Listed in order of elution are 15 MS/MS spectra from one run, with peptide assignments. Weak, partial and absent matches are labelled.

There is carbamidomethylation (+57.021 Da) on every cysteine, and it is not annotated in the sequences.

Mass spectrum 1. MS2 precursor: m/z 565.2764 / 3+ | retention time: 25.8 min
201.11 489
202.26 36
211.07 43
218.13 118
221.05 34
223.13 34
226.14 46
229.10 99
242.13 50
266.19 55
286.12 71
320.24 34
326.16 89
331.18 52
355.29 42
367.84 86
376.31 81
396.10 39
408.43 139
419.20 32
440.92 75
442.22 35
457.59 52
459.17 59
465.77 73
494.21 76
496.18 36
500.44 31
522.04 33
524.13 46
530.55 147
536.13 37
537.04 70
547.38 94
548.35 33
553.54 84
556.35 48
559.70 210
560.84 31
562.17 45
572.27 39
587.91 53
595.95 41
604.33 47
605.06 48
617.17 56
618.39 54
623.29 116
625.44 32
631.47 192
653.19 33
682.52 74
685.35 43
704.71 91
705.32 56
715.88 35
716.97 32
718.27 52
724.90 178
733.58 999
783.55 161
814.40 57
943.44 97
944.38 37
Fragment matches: 408.43 [y6^2] | 465.77 [y7^2 +D] | 530.55 [y8^2 +E] | 587.91 [y9^2 +D] | 631.47 [y10^2 +S] | 704.71 [y11^2 +F] | 733.58 [y12^2 +G] | 229.10 [b2 +DL] | 286.12 [b3 +G] | 211.07 [b2-18] | 201.11 [a2] | 559.70 [p-18^3]
Peptide call: DLGFSDEDRKENIR
Probability: 99%
Next best: none found
Chemical formula: C70H112N22O27
Calculated mass: 1692.8067 Da
Precursor mass error: +0.4 ppm
Explained intensity: 46%
Cleavages seen: 7 of 13
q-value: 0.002
Protein match: Probable adenylyl-sulfate kinase (cysC, O34577)
Residues whose order the peaks leave open: D1-L2, R9-R14

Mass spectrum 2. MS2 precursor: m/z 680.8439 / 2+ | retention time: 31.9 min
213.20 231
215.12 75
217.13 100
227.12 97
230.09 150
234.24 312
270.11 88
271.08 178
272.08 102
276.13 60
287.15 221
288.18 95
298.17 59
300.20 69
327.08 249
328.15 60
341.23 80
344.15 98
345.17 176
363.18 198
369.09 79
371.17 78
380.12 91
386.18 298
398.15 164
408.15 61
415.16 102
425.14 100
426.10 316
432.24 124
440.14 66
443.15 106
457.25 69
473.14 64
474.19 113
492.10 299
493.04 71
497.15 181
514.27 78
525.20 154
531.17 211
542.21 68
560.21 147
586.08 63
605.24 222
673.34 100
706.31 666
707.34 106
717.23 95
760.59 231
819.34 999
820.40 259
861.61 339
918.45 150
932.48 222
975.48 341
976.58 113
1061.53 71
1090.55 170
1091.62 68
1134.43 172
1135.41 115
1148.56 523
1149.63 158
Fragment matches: 234.24 [y2 +SK] | 363.18 [y3 +E] | 531.17 [y5 +PA] | 717.23 [y6 +W] | 1134.43 [y11] | 227.12 [b2 +II] | 217.13 [y2-17] | 345.17 [y3-18] | 514.27 [y5-17] | 440.14 [b5-18] | 1135.41 [y11 iso1]
Peptide call: IISSGADWPAESK
Probability: 90%
Next best: none found
Chemical formula: C60H93N15O21
Calculated mass: 1359.6670 Da
Precursor mass error: +4.6 ppm
Explained intensity: 15%
Cleavages seen: 5 of 12
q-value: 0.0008
Protein match: Uncharacterized acyl--CoA ligase YhfT (yhfT, O07619)
Residues whose order the peaks leave open: S3-D7, P9-A10, S12-K13

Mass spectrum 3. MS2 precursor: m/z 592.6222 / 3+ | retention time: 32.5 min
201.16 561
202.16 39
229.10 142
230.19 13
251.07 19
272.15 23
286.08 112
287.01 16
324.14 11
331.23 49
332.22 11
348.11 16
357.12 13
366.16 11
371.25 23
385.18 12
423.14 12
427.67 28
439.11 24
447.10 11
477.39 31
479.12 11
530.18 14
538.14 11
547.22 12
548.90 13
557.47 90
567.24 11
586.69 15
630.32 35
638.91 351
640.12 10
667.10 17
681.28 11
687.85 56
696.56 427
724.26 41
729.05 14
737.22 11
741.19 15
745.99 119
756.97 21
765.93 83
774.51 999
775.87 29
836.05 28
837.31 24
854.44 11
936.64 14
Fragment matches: 331.23 [y2 +RR] | 371.25 [y6^2] | 427.67 [y7^2 +I] | 477.39 [y8^2 +V] | 557.47 [y9^2 +C] | 638.91 [y10^2 +Y] | 696.56 [y11^2 +D] | 745.99 [y12^2 +V] | 774.51 [y13^2 +G] | 229.10 [b2 +DL] | 286.08 [b3 +G] | 724.26 [y6-17] | 201.16 [a2]
Peptide call: DLGVDYCVIGHSERR
Probability: 99%
Next best: none found
Chemical formula: C74H118N24O25S
Calculated mass: 1774.8421 Da
Precursor mass error: +1.5 ppm
Explained intensity: 81%
Cleavages seen: 9 of 14
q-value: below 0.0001
Protein match: Triosephosphate isomerase (tpiA, P27876)
Residues whose order the peaks leave open: D1-L2, G10-E13

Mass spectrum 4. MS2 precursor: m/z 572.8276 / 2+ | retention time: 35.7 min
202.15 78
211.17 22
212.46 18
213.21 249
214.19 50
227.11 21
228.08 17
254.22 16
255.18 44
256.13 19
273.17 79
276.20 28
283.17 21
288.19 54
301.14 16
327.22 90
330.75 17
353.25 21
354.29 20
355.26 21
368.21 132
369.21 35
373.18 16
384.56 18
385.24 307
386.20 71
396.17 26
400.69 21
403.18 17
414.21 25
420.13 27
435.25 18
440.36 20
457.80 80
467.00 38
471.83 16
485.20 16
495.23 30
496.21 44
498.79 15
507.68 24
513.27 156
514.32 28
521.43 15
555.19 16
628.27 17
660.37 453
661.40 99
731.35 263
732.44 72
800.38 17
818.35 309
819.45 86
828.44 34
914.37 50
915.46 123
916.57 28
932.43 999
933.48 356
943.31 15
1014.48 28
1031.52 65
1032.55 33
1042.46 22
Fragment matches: 288.19 [y2 +IR] | 385.24 [y3 +P] | 513.27 [y4 +Q] | 660.37 [y5 +F] | 731.35 [y6 +A] | 818.35 [y7 +S] | 932.43 [y8 +N] | 1031.52 [y9 +V] | 213.21 [b2 +LV] | 327.22 [b3 +N] | 414.21 [b4 +S] | 485.20 [b5 +A] | 368.21 [y3-17] | 495.23 [y4-18] | 496.21 [y4-17] | 914.37 [y8-18] | 915.46 [y8-17] | 457.80 [y8-18^2] | 1014.48 [y9-17] | 396.17 [b4-18] | 369.21 [y3-17 iso1] | 514.32 [y4 iso1] | 661.40 [y5 iso1] | 819.45 [y7 iso1] | 916.57 [y8-17 iso1] | 933.48 [y8 iso1] | 1032.55 [y9 iso1]
Peptide call: LVNSAFQPIR
Probability: 99%
Next best: none found
Chemical formula: C52H85N15O14
Calculated mass: 1143.6400 Da
Precursor mass error: +0.5 ppm
Explained intensity: 80%
Cleavages seen: 8 of 9
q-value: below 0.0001
Protein match: S-alkylcysteine N-acetyltransferase (snaA, O34350)
Residues whose order the peaks leave open: I9-R10

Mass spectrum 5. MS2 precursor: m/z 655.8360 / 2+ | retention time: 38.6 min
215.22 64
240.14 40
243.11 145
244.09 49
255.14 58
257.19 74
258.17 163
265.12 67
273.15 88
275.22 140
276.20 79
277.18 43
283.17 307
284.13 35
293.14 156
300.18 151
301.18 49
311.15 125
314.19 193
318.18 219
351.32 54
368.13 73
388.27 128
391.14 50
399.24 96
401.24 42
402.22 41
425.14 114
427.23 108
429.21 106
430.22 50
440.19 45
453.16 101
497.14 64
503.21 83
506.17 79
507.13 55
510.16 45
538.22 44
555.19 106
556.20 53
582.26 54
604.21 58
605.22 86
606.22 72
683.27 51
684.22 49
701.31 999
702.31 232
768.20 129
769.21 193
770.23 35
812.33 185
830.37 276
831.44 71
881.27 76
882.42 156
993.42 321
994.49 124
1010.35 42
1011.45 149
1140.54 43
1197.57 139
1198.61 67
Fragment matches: 275.22 [y2 +QK] | 388.27 [y3 +I] | 503.21 [y4 +D] | 701.31 [y6 +PT] | 351.32 [y6^2] | 830.37 [y7 +E] | 993.42 [y8 +Y] | 497.14 [y8^2] | 1140.54 [y9 +F] | 1197.57 [y10 +G] | 318.18 [b3 +LGF] | 257.19 [y2-18] | 258.17 [y2-17] | 683.27 [y6-18] | 812.33 [y7-18] | 300.18 [b3-18] | 453.16 [a4] | 582.26 [a5] | 702.31 [y6 iso1] | 831.44 [y7 iso1] | 994.49 [y8 iso1] | 1198.61 [y10 iso1]
Peptide call: LGFYEPTDIQK
Probability: 99%
Next best: none found
Chemical formula: C61H91N13O19
Calculated mass: 1309.6554 Da
Precursor mass error: +1.5 ppm
Explained intensity: 51%
Cleavages seen: 8 of 10
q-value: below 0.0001
Protein match: DEAD-box ATP-dependent RNA helicase CshB (cshB, P54475)
Residues whose order the peaks leave open: P6-T7, Q10-K11

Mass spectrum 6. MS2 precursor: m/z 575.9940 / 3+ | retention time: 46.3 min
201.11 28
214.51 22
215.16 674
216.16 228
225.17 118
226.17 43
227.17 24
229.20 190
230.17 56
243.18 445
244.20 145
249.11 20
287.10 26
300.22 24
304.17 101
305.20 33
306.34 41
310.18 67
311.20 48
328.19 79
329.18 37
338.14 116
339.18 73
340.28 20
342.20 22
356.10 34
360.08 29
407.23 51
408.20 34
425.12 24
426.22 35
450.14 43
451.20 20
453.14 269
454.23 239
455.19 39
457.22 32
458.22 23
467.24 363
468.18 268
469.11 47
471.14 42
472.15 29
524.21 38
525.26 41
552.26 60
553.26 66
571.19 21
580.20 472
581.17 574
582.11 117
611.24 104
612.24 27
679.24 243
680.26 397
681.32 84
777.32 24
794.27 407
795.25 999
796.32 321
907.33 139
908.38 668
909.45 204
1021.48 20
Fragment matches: 611.24 [y6] | 225.17 [b2-17] | 612.24 [y6 iso1]
Peptide call: LQAILYGGSIVPANGPR
Probability: 45%
Next best: none found

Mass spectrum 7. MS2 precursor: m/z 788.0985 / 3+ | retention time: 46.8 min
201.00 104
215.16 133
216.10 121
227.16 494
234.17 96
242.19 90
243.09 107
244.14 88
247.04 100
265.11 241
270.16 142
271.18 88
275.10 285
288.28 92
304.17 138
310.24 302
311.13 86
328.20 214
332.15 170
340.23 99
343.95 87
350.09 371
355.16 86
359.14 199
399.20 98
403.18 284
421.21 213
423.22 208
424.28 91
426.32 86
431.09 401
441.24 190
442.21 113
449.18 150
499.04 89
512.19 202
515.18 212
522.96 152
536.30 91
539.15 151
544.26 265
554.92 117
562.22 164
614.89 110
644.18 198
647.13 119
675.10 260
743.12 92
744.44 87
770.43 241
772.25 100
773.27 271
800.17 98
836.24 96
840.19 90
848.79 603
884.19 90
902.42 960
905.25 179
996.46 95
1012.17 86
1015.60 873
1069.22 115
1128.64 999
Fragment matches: 234.17 [y2 +SK] | 539.15 [y5 +AYA] | 270.16 [y5^2] | 431.09 [y8^2 +HAI] | 800.17 [y15^2] | 848.79 [y16^2 +P] | 905.25 [y17^2 +L] | 1012.17 [y19^2 +TL] | 227.16 [b2 +II] | 340.23 [b3 +L] | 441.24 [b4 +T] | 423.22 [b4-18] | 536.30 [b5-18]
Peptide call: IILTLLPSHDNLGDHAIAYASK
Probability: 90%
Next best: none found
Chemical formula: C107H172N28O32
Calculated mass: 2361.2692 Da
Precursor mass error: +1.9 ppm
Explained intensity: 22%
Cleavages seen: 9 of 21
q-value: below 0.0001
Protein match: Putative pyruvyl transferase EpsI (epsI, P71058)
Residues whose order the peaks leave open: S8-D14, H15-I17, A18-A20, S21-K22

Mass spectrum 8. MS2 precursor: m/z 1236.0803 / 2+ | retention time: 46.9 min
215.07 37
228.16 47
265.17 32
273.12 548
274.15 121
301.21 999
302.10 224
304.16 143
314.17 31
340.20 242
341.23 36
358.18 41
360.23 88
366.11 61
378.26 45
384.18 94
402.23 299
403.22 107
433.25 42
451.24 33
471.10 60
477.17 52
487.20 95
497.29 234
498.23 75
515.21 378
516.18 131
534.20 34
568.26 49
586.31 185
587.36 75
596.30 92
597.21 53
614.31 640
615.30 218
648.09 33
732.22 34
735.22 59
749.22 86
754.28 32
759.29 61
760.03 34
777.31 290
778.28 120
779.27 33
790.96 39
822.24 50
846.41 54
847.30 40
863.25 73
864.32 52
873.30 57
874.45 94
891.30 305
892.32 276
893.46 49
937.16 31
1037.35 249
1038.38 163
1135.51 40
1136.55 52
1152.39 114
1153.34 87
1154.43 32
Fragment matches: 304.16 [y2 +ER] | 433.25 [y3 +E] | 534.20 [y4 +T] | 735.22 [y6 +SN] | 822.24 [y7 +S] | 1037.35 [y9 +TN] | 1152.39 [y10 +D] | 790.96 [y14^2] | 301.21 [b2 +HY] | 402.23 [b3 +T] | 515.21 [b4 +L] | 614.31 [b5 +V] | 777.31 [b6 +Y] | 891.30 [b7 +N] | 1135.51 [b9 +PF] | 384.18 [b3-18] | 497.29 [b4-18] | 596.30 [b5-18] | 759.29 [b6-18] | 873.30 [b7-18] | 874.45 [b7-17] | 273.12 [a2] | 487.20 [a4] | 586.31 [a5] | 403.22 [b3 iso1] | 615.30 [b5 iso1] | 778.28 [b6 iso1] | 1038.38 [y9 iso1] | 1153.34 [y10 iso1]
Peptide call: HYTLVYNPFLADTNSSNTEER
Probability: 99%
Next best: none found
Chemical formula: C108H159N29O38
Calculated mass: 2470.1401 Da
Precursor mass error: +2.4 ppm
Explained intensity: 70%
Cleavages seen: 14 of 20
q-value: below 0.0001
Protein match: Uncharacterized lipoprotein YjhA (yjhA, O34725)
Residues whose order the peaks leave open: H1-Y2, P8-F9, L10-A11, T13-N14, S16-N17, E20-R21

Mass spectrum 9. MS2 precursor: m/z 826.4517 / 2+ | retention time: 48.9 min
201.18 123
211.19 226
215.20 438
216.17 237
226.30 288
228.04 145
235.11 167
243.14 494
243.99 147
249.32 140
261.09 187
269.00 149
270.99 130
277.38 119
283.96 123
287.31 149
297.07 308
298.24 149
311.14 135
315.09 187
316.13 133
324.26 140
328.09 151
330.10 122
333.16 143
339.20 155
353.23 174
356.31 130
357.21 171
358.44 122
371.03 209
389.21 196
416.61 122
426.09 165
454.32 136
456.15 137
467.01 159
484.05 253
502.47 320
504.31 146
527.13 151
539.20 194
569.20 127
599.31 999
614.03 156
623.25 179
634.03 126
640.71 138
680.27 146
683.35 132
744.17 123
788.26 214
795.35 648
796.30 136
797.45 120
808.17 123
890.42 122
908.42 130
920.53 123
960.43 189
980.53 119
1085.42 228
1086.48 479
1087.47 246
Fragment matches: 261.09 [y2 +NK] | 502.47 [y4 +QL] | 599.31 [y5 +P] | 795.35 [y7 +PV] | 908.42 [y8 +I] | 243.14 [b2 +LE] | 744.17 [b7] | 356.31 [y3-18] | 357.21 [y3-17] | 215.20 [a2] | 796.30 [y7 iso1]
Peptide call: LEGSDIEIPVPQLNK
Probability: 90%
Next best: none found
Chemical formula: C73H122N18O25
Calculated mass: 1650.8829 Da
Precursor mass error: +3.6 ppm
Explained intensity: 30%
Cleavages seen: 6 of 14
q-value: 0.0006
Protein match: SPbeta prophage-derived uncharacterized protein YopQ (yopQ, O34448)
Residues whose order the peaks leave open: L1-E2, G3-E7, P9-V10, Q12-L13, N14-K15

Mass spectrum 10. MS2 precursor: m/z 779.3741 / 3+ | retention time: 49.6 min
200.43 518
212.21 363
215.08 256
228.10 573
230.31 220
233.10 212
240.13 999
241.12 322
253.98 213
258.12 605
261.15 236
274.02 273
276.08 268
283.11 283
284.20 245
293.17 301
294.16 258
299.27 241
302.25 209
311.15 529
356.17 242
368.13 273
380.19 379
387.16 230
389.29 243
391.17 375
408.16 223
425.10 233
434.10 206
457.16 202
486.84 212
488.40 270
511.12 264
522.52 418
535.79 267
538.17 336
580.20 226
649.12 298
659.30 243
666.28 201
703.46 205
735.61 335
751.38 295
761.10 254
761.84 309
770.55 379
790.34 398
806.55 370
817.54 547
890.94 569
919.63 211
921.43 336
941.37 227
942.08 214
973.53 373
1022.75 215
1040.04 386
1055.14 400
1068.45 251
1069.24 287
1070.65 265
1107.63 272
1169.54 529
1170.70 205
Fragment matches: 276.08 [y2 +EK] | 389.29 [y3 +I] | 735.61 [y11^2] | 817.54 [y12^2 +Y] | 890.94 [y13^2 +F] | 1040.04 [y16^2 +ANL] | 258.12 [b2 +EQ] | 703.46 [b6] | 580.20 [b9^2 +YEY] | 240.13 [b2-18] | 311.15 [b3-18] | 425.10 [b4-18]
Peptide call: EQANLFYEYEDERFLIEK
Probability: 90%
Next best: none found
Chemical formula: C107H154N24O35
Calculated mass: 2335.1008 Da
Precursor mass error: -0.2 ppm
Explained intensity: 25%
Cleavages seen: 7 of 17
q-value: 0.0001
Protein match: Putative cysteine ligase BshC (bshC, P55342)
Residues whose order the peaks leave open: E1-Q2, A3-L5, E8-Y9, E10-L15, E17-K18

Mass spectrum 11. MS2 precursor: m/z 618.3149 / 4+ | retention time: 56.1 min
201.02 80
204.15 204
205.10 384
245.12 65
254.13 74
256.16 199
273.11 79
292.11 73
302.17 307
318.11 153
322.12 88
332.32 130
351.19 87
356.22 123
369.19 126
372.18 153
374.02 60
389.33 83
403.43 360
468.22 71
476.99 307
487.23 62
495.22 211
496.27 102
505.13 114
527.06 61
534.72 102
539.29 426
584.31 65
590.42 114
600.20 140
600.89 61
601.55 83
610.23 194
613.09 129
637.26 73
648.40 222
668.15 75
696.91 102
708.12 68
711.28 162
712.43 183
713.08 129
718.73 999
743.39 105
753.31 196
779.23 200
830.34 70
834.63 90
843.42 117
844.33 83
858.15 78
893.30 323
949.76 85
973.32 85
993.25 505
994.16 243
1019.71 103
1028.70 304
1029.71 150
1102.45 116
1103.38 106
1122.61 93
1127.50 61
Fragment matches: 204.15 [y2 +GK] | 495.22 [y4 +YK] | 610.23 [y5 +D] | 711.28 [y6 +T] | 356.22 [y6^2] | 973.32 [y8 +DF] | 487.23 [y8^2] | 1102.45 [y9 +E] | 743.39 [y12^2 +HFV] | 779.23 [y13^2 +A] | 843.42 [y14^2 +E] | 893.30 [y15^2 +V] | 949.76 [y16^2 +L] | 993.25 [y17^2 +S] | 1028.70 [y18^2 +A] | 718.73 [y19^3 +P] | 205.10 [b2 +GF] | 318.11 [b3 +I] | 1122.61 [b11] | 468.22 [b5-18]
Peptide call: GFIPASLVEAHFVEDFTDYKGK
Probability: 99%
Next best: none found
Chemical formula: C116H168N26O34
Calculated mass: 2469.2216 Da
Precursor mass error: +3.6 ppm
Explained intensity: 44%
Cleavages seen: 16 of 21
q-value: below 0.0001
Protein match: Small ribosomal subunit protein bS1 homolog (ypfD, P38494)
Residues whose order the peaks leave open: G1-F2, F12-V13, D15-F16, Y19-K20, G21-K22

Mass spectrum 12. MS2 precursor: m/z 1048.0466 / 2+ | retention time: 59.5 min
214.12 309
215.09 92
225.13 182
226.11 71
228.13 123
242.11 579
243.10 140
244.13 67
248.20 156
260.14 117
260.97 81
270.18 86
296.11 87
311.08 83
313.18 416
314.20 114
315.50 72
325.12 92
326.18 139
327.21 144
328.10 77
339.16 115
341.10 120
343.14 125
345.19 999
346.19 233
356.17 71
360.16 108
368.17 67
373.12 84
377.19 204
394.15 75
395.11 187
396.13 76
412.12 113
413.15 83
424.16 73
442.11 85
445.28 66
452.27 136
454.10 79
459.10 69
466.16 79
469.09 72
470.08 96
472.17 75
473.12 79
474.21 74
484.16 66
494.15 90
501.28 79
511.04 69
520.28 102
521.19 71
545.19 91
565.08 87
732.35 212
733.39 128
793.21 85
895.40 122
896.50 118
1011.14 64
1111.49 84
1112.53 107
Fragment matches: 260.14 [y2 +IK] | 373.12 [y3 +I] | 520.28 [y4 +F] | 732.35 [y6 +PD] | 895.40 [y7 +Y] | 1111.49 [y9 +TD] | 242.11 [b2 +LQ] | 313.18 [b3 +A] | 501.28 [b5 +MG] | 356.17 [y3-17] | 225.13 [b2-17] | 296.11 [b3-17] | 484.16 [b5-17] | 214.12 [a2] | 473.12 [a5] | 733.39 [y6 iso1]
Peptide call: LQAMGVDGIVTDYPDFIIK
Probability: 99%
Next best: none found
Chemical formula: C96H151N21O29S
Calculated mass: 2094.0707 Da
Precursor mass error: +3.8 ppm
Explained intensity: 32%
Cleavages seen: 9 of 18
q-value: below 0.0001
Protein match: Putative glycerophosphodiester phosphodiesterase YhdW (yhdW, O07592)
Residues whose order the peaks leave open: L1-Q2, M4-G5, V6-V10, T11-D12, P14-D15, I18-K19

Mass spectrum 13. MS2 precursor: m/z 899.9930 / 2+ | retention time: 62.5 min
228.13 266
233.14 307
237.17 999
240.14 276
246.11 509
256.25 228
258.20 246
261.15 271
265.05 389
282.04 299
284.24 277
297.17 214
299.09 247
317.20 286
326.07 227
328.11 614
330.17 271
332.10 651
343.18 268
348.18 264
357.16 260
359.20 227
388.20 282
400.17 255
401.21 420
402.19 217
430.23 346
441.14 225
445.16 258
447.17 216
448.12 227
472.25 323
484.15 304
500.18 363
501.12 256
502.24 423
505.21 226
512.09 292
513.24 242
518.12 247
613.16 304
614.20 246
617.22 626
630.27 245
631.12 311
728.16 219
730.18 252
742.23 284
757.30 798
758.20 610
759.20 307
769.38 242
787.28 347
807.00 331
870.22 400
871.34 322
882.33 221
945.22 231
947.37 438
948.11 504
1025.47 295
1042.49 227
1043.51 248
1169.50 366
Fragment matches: 246.11 [y2 +VK] | 317.20 [y3 +A] | 430.23 [y4 +I] | 757.30 [y7 +PDD] | 870.22 [y8 +L] | 807.00 [y15^2] | 447.17 [b3 +WPY] | 518.12 [b4 +A] | 631.12 [b5 +L] | 1042.49 [b9] | 228.13 [y2-18] | 299.09 [y3-18] | 500.18 [b4-18] | 613.16 [b5-18] | 728.16 [b6-17] | 1025.47 [b9-17]
Peptide call: WPYALNALLPDDIAVK
Probability: 99%
Next best: none found
Chemical formula: C86H131N19O23
Calculated mass: 1797.9665 Da
Precursor mass error: +2.7 ppm
Explained intensity: 25%
Cleavages seen: 9 of 15
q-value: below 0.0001
Protein match: tRNA pseudouridine synthase A (truA, P70973)
Residues whose order the peaks leave open: P2-Y3, N6-L8, P10-D12, V15-K16

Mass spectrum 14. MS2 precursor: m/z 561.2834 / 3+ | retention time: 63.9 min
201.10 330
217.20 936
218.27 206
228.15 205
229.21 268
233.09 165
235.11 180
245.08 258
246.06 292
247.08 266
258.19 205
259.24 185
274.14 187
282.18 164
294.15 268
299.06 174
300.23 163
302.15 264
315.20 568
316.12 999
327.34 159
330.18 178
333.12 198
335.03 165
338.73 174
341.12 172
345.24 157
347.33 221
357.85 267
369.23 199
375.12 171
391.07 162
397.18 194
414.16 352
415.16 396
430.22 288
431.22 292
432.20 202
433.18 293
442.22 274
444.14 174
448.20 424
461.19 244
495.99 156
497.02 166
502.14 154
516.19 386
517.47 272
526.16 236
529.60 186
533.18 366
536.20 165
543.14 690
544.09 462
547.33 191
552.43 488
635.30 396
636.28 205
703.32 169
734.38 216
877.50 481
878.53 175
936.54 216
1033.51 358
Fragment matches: 294.15 [y2 +FK] | 536.20 [y4 +EL] | 635.30 [y5 +V] | 734.38 [y6 +V] | 936.54 [y8 +DS] | 1033.51 [y9 +P] | 517.47 [y9^2] | 274.14 [b3 +GES] | 502.14 [b5 +LD] | 431.22 [b8^2 +FPD] | 369.23 [b4-18] | 246.06 [a3] | 636.28 [y5 iso1]
Peptide call: GESLDFPDSVVELFK
Probability: 90%
Next best: none found
Chemical formula: C77H116N16O26
Calculated mass: 1680.8247 Da
Precursor mass error: +2.2 ppm
Explained intensity: 18%
Cleavages seen: 9 of 14
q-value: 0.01
Protein match: Pyruvate carboxylase (pyc, Q9KWU4)
Residues whose order the peaks leave open: G1-S3, L4-D5, E12-L13, F14-K15

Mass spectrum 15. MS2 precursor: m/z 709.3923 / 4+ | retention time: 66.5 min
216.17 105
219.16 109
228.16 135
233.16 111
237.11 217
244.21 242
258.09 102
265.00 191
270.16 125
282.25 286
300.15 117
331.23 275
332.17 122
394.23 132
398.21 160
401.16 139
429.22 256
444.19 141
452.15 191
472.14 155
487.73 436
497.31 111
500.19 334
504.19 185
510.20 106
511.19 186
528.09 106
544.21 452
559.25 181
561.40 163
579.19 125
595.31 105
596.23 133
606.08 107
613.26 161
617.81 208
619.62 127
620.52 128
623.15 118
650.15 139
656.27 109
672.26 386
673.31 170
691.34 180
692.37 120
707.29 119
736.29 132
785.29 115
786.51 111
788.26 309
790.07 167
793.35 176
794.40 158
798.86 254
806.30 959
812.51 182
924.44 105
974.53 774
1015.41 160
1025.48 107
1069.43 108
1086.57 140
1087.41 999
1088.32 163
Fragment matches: 244.21 [y2 +PK] | 331.23 [y3 +S] | 444.19 [y4 +I] | 559.25 [y5 +D] | 672.26 [y6 +I] | 785.29 [y7 +L] | 1015.41 [y9 +ET] | 1086.57 [y10 +A] | 544.21 [y10^2] | 798.86 [y15^2] | 510.20 [b5] | 623.15 [b6 +L] | 736.29 [b7 +L] | 793.35 [b8 +G] | 924.44 [b9 +M] | 1025.48 [b10 or b20^2] | 673.31 [y6 iso1]
Peptide call: IAHSTLLGMTNVPATQLAETLIDISPK
Probability: 99%
Next best: none found
Chemical formula: C125H212N32O40S
Calculated mass: 2833.5259 Da
Precursor mass error: +5.0 ppm
Explained intensity: 25%
Cleavages seen: 14 of 26
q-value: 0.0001
Protein match: L-Lysine--8-amino-7-oxononanoate transaminase (bioK, P53555)
Residues whose order the peaks leave open: I1-T5, T10-V12, P13-L17, E19-T20, P26-K27

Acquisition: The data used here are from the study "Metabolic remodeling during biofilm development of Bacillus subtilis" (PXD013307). The sample under study is from Bacillus subtilis subsp. subtilis NCIB 3610 = ATCC 6051 = DSM 10. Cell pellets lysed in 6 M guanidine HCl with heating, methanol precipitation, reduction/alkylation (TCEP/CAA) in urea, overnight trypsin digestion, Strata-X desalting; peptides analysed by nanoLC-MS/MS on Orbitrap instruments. Conditions of this sample: strain: NCIB 3610; material: pellicle biofilm cells; time: 32 h. Enzyme used for proteolysis: trypsin. Which fragmentation method? HCD. Fragment m/z values are accurate only to about 0.5.